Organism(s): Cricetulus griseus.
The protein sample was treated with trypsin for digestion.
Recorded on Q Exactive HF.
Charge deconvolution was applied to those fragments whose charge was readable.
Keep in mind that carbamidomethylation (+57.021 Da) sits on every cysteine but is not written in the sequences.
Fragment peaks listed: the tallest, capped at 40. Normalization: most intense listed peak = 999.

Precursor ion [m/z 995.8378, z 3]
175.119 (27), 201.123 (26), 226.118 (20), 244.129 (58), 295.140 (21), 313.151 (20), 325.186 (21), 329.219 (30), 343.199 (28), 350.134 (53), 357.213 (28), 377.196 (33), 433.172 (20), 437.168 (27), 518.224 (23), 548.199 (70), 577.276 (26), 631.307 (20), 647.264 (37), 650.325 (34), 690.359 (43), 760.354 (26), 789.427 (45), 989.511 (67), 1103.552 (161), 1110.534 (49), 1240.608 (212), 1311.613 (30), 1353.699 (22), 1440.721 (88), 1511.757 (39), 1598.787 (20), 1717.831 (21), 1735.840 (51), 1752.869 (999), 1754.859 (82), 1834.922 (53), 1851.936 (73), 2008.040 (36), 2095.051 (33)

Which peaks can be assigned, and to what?
175.119 y1 +R; 377.196 y3 +MA; 577.276 y5 +AE; 690.359 y6 +L; 789.427 y7 +V; 989.511 y9 +AE; 1103.552 y10 +N; 1240.608 y11 +H; 1353.699 y12 +L; 1440.721 y13 +S; 1511.757 y14 +A; 1598.787 y15 +S; 1752.869 y17 +PG; 1851.936 y18 +V; 2008.040 y20 +GV; 2095.051 y21 +S; 1735.840 y17-NH3; 1834.922 y18-NH3; 433.172 b4-H2O; 548.199 b5-H2O; 647.264 b6-H2O; 760.354 b7-H2O; 201.123 internal LS; 226.118 internal SGV-H2O; 244.129 internal SGV; 313.151 internal PGSA; 343.199 internal SGVV; 350.134 internal SFD; 357.213 internal LSGV; 437.168 internal SSFD

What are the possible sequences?
ESSFDVILSGVVPGSASLHNAEVLAEMAR 0.99